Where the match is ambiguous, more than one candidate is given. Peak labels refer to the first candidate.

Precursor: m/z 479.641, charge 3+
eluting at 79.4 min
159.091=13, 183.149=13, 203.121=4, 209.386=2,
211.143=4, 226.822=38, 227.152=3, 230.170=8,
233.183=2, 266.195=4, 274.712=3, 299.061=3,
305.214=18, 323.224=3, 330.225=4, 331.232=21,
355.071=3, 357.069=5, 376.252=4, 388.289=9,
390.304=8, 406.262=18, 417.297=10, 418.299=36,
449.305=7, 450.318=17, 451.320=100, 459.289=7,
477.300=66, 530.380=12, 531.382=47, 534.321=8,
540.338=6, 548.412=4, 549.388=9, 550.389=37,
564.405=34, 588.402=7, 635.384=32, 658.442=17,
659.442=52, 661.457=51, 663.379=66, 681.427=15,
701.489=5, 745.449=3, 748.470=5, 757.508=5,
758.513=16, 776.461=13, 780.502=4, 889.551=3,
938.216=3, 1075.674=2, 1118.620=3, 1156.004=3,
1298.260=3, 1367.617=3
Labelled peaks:
451.320  y1 +K[+304.2071]
564.405  y2 +L
661.457  y3 +P
331.232  y3++
406.262  b1 +[+304.2071]-T
477.300  b2 +A
663.379  b3 +W
776.461  b4 +I
757.508  y4-NH3
459.289  b2-H2O
449.305  a2
635.384  a3
748.470  a4
183.149  int. IP-CO
211.143  int. IP
159.091  imm. W
305.214  tag ion
ID: [+304.2071]-TAWIPLK[+304.2071]
Confidence in the match: 98%
Alternative assignments: none in contention
Calculated monoisotopic mass: 1435.9048 Da | Share of listed intensity explained: 53% | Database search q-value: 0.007 | Stretches of unproven order: none

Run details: The proteins underwent trypsin digestion. Which instrument? Orbitrap Fusion Lumos.